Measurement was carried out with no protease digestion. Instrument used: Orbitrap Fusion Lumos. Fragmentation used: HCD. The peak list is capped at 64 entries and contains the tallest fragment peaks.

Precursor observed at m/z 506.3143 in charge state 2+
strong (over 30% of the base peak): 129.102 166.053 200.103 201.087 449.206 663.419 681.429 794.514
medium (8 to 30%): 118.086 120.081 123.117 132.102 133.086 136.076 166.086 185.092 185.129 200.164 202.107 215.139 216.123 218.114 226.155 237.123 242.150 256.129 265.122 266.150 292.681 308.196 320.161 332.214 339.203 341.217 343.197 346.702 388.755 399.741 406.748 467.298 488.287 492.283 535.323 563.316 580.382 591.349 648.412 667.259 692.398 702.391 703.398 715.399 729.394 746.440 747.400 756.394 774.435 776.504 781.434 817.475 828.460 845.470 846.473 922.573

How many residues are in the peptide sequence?
Its length is 9 residues.

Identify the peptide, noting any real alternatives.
{"KPLQLTLQA": "confident, 99%"}

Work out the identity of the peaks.
ion	m/z
y(2)-H2O+	200.103
y(2)-NH3+	201.087
y(2)+	218.114
b(2)+	226.155
b(6)-H2O++	332.214
int(PLQ)	339.203
b(6)++	341.217
int(QLT)	343.197
b(7)-H2O++	388.755
b(4)+	467.298
b(5)+	580.382
b(6)-H2O+	663.419
b(6)+	681.429
b(7)-H2O+	776.504
b(7)+	794.514
b(8)+	922.573

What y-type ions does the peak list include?
y2.

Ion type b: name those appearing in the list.
b2, b4, b5, b6, b7 and b8.

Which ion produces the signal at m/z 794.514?
Ion b(7)+ is the peak at m/z 794.514: the first 7 residues (KPLQLTL), charge 1+.

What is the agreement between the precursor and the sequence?
m/z (calc) = 506.3135; error = +1.6 ppm.